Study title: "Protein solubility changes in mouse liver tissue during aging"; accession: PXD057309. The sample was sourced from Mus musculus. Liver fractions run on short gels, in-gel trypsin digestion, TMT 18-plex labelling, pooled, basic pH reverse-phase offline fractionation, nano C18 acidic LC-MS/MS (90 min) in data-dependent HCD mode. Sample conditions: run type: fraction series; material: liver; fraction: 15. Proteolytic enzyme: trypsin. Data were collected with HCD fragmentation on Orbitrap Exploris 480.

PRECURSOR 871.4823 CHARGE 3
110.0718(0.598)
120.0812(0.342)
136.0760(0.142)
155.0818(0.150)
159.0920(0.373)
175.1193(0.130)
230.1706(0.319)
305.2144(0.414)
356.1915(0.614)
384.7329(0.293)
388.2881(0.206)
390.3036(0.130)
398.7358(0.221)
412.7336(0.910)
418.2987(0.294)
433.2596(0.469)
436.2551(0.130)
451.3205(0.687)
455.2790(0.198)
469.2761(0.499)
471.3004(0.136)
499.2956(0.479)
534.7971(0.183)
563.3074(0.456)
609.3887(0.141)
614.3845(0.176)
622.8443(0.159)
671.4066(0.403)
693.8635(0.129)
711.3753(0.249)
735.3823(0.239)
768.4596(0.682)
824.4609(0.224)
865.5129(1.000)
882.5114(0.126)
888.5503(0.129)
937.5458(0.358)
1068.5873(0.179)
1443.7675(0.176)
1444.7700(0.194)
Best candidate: [+304.2071]-GHPDLIMGFNTFLPPGYK[+304.2071]
Estimated confidence: confident
Elemental formula: C111[13C]14H188N24[15N]4O30S
Precursor mass error: +5.1 ppm
Matched intensity: 77%
Bond coverage: 12 of 17
Residues whose order the peaks leave open: G1-H2, P3-D4, F9-N10, T11-L13
Peak assignments:
865.5129,y5
412.7336,b5++
451.3205,y1
768.4596,y4
356.1915,b4++
110.0718,imm H
469.2761,b6++
499.2956,b2
433.2596,y5++
563.3074,b8++
305.2144,whole tag
671.4066,y3
937.5458,b6
120.0812,imm F
384.7329,y4++
711.3753,b4
735.3823,b11-H2O++
824.4609,b5
534.7971,b7++
1068.5873,b7
614.3845,y2
155.0818,int(PG)
136.0760,imm Y
471.3004,a2
693.8635,b10++